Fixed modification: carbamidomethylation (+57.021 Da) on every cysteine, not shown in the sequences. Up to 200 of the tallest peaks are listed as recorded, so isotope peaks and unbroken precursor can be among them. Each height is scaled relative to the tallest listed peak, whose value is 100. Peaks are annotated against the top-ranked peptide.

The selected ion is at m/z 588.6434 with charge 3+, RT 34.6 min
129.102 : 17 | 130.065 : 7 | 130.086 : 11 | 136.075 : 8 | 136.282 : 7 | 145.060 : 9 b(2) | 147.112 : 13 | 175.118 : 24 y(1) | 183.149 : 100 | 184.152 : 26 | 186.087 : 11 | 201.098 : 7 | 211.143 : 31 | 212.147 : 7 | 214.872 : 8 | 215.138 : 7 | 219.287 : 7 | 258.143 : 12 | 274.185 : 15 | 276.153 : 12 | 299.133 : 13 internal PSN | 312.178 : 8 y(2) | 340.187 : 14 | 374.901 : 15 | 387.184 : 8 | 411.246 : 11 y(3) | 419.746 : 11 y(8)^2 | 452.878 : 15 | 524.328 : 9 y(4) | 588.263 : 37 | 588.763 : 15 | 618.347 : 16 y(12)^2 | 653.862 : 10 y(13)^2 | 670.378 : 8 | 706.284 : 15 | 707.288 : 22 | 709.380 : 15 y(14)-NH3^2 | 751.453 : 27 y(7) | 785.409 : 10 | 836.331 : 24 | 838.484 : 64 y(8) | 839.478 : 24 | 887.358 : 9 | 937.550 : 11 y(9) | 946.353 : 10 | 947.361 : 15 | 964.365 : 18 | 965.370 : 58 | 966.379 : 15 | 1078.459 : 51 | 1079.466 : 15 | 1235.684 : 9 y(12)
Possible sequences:
  GSGQQAPSNVSGGLLVHR | high
Modifications: none
Theoretical neutral mass: 1762.9074 Da
Precursor mass error: +0.5 ppm
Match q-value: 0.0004
Taxon: Homo sapiens
Neutral mass: 1762.908 Da

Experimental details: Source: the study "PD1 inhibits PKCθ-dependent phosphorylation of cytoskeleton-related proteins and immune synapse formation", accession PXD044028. Sample species: Homo sapiens. The sample: material: primary CD4 T cells; extract: anti-PKCθ immunoprecipitation. Proteins were proteolysed with trypsin.